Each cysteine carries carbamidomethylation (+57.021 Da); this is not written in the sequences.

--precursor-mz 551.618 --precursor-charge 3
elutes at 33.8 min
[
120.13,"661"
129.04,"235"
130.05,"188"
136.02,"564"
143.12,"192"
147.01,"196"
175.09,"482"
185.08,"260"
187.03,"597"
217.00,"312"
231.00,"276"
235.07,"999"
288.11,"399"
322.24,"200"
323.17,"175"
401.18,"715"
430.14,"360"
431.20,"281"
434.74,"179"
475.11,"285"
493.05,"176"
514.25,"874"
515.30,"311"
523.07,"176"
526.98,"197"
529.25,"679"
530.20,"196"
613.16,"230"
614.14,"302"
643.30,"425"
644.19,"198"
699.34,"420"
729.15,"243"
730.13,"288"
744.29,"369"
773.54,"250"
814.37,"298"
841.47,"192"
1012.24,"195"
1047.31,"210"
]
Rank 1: DFETLSTDTELLLR (confidence 99%)
Molecular formula: C72H117N17O27
Explained intensity: 47%
Bond coverage: 8 of 13
Source protein: Integrator complex subunit 1 (IntS1, Q9W1C5)
Measured neutral mass: 1651.832 Da
Peaks accounted for:
120.13: Imm-F
175.09: y1
235.07: a2
288.11: y2
322.24: y5^2
401.18: y3
430.14: y7^2
475.11: b4-H2O
493.05: b4
514.25: y4
515.30: y4 13C
643.30: y5
644.19: y5 13C
744.29: y6

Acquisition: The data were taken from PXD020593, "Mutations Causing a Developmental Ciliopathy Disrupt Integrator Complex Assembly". The study's record names Drosophila melanogaster and Homo sapiens. The sample: strain: S2. The digestion used trypsin. Analysis was carried out on Orbitrap Fusion. The fragment scans are low resolution (about ±0.5 m/z).